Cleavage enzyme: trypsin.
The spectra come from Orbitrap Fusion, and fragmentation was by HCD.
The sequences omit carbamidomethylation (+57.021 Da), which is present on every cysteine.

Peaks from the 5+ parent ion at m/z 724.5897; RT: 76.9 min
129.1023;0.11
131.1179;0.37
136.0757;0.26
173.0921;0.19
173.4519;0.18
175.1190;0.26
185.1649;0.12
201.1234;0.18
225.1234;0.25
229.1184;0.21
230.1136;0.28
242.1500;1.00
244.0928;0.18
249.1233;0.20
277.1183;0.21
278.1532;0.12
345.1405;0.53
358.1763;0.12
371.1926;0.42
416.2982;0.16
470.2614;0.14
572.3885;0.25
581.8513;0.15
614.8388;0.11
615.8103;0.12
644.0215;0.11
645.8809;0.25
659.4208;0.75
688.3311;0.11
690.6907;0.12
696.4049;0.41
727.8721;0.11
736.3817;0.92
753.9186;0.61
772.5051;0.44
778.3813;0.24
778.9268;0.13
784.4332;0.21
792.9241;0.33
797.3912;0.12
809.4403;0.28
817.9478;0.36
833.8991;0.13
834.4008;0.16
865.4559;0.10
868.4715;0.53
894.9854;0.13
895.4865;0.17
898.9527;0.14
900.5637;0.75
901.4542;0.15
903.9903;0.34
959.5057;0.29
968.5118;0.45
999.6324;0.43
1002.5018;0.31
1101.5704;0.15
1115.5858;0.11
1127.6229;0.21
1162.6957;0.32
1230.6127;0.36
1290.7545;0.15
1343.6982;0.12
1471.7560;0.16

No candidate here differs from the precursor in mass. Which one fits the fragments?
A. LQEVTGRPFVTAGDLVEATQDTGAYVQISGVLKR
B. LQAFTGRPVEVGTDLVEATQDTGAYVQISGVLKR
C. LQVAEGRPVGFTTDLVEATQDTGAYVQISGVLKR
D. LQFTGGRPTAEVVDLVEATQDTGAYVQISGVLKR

Best fit: A
Tally of matched b and y ions: 26 for A, 21 for B, 21 for C and 21 for D.

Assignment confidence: 0.99
Assignments: 175.1190 is y1 | 416.2982 is y3 | 572.3885 is y5 | 659.4208 is y6 | 772.5051 is y7 | 900.5637 is y8 | 999.6324 is y9 | 1162.6957 is y10 | 581.8513 is y10^2+ | 1290.7545 is y12 | 645.8809 is y12^2+ | 696.4049 is y13^2+ | 753.9186 is y14^2+ | 817.9478 is y15^2+ | 868.4715 is y16^2+ | 903.9903 is y17^2+ | 968.5118 is y18^2+ | 242.1500 is b2 | 371.1926 is b3 | 470.2614 is b4 | 784.4332 is b7 | 1127.6229 is b10 | 614.8388 is b11^2+ | 1471.7560 is b14 | 736.3817 is b14^2+ | 792.9241 is b15^2+ | 809.4403 is y15-17^2+ | 894.9854 is y17-18^2+ | 959.5057 is y18-18^2+ | 225.1234 is b2-17 | 727.8721 is b14-17^2+ | 173.0921 is internal TA | 201.1234 is internal VT | 229.1184 is internal EV | 230.1136 is internal TQ | 244.0928 is internal QD | 345.1405 is internal TQD | 136.0757 is imm. Y | 895.4865 is y17-18^2+ isotope